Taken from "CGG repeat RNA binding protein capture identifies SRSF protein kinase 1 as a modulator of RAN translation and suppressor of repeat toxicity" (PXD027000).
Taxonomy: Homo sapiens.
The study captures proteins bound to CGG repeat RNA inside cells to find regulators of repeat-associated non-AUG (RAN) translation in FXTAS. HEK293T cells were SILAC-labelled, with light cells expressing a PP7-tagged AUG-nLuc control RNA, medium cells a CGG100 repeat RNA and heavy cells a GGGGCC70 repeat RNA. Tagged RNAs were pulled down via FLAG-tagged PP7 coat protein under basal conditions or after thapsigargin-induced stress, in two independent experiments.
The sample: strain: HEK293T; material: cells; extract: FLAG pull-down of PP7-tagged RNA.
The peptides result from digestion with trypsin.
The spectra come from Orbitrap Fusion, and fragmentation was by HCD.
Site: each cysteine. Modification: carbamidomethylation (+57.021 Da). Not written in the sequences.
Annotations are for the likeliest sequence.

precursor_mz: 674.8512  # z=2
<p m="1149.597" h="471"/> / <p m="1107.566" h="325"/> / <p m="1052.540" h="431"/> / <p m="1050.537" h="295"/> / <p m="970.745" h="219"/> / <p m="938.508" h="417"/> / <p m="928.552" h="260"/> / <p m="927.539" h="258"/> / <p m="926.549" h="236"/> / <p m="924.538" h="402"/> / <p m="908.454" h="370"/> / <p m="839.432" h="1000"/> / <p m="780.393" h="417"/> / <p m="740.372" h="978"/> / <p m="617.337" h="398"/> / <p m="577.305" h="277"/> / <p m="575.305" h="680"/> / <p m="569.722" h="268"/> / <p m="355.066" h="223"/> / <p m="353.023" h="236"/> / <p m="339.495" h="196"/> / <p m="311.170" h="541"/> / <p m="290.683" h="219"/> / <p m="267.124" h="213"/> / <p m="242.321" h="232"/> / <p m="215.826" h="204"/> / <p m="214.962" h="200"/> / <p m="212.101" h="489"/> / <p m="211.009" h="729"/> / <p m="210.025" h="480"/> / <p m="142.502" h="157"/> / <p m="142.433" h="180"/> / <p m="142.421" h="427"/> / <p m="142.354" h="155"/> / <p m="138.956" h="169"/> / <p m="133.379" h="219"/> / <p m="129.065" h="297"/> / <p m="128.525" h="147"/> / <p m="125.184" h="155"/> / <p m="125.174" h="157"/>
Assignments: [(577.305, "y5"), (740.372, "y6"), (839.432, "y7"), (938.508, "y8"), (1052.540, "y9"), (1149.597, "y10"), (575.305, "y10++"), (129.065, "b2"), (311.170, "PNV internal")]
ID: GAAPNVVYTYTGK(+8)
Confidence: 99%
Other candidates: -
Monoisotopic mass: 1347.6914 Da
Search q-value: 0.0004
Protein's organism: Homo sapiens